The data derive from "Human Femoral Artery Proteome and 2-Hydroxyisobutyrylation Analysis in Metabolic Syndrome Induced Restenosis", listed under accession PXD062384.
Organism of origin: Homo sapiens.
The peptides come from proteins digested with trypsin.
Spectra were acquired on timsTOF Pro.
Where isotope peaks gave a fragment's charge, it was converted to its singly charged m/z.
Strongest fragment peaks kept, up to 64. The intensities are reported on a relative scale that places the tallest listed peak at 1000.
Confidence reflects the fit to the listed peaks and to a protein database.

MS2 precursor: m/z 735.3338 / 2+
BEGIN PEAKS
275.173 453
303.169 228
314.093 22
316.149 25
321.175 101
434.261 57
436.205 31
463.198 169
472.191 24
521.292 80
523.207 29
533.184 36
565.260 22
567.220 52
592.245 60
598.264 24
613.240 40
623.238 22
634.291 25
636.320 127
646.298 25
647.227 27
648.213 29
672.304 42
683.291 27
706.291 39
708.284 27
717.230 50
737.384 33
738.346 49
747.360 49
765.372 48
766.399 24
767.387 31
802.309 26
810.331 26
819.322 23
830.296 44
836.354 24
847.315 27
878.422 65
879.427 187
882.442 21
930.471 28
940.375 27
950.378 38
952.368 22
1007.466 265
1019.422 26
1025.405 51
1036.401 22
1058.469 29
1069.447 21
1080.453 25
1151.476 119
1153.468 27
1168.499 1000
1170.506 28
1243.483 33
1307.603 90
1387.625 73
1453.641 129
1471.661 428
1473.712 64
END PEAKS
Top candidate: (+26)-YIC(cam)ENQDSISSK
P(correct): 0.90
Explained intensity: 34% | Bonds covered: 8 of 11 | Protein: Albumin (ALB, P02768) | Protein's organism: Homo sapiens | Neutral mass: 1468.653 Da | Order taken from the database: Y1-I2, S10-K12
Interpreted peaks: a_2 275.173, b_2 303.169, internal DSI 316.149, y_3 321.175, y_4 434.261, b_3 463.198, y_5 521.292, b_4 592.245, y_6 636.320, b_5 706.291, y_7-NH3 747.360, y_8 878.422, y_9 1007.466, b_8 1036.401